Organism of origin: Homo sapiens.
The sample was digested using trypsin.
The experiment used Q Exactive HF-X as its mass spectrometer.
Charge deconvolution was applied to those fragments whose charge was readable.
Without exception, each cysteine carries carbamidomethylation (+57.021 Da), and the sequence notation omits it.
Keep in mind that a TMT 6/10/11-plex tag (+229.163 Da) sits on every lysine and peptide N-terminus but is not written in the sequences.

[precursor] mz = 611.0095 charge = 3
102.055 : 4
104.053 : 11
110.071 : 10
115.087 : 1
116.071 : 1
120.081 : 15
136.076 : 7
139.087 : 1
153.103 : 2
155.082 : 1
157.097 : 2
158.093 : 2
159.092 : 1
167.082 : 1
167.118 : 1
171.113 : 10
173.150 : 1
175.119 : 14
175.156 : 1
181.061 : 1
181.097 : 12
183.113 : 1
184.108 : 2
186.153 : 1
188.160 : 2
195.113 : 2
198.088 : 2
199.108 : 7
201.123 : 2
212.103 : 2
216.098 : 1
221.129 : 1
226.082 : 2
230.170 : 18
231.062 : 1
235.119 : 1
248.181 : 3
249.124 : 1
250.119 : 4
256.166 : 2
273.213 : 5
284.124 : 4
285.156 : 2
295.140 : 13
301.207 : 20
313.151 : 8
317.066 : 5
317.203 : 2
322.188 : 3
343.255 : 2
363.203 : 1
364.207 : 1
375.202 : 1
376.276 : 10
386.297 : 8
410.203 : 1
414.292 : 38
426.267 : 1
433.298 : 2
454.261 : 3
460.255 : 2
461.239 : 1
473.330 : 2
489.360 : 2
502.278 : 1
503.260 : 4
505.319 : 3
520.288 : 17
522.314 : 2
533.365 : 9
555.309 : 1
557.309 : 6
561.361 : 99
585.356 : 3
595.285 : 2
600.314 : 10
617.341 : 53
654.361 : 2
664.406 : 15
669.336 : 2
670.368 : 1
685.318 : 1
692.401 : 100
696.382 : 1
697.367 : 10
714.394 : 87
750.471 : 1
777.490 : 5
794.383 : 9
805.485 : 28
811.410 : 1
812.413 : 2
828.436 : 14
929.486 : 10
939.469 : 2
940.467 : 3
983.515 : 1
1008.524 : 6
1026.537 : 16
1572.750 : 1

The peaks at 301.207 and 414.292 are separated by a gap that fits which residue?
Here the gap is 113.085, a match for leucine or isoleucine (L/I) with its residue mass of 113.084.

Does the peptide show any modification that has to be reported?
No, there is none to report.

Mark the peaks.
175.119	y1
322.188	y2
520.288	y4
617.341	y5
714.394	y6
828.436	y7
929.486	y8
1026.537	y9
301.207	b1
414.292	b2
561.361	b3
692.401	b4
805.485	b5
158.093	y1-17
502.278	y4-18
503.260	y4-17
600.314	y5-17
696.382	y6-18
697.367	y6-17
811.410	y7-17
1008.524	y9-18
273.213	a1
386.297	a2
533.365	a3
664.406	a4
777.490	a5
167.118	internal PP-28
171.113	internal PT-28
181.097	internal PT-18
184.108	internal NP-28
195.113	internal PP
198.088	internal TN-18
199.108	internal PT
212.103	internal NP
216.098	internal TN
221.129	internal TF-28
249.124	internal TF
295.140	internal PTN-18
313.151	internal PTN
410.203	internal PTNP
104.053	immonium M
120.081	immonium F
230.170	intact tag

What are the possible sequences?
AIFMIPTNPPPTFR
Estimated confidence: 99%

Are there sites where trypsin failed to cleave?
Missed sites: 0.

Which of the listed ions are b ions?
b1, b2, b3, b4 and b5.

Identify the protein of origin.
Serine/threonine-protein kinase 3 (STK3, Q13188), residues 229 to 242; it is shared, with other genes numbering 1.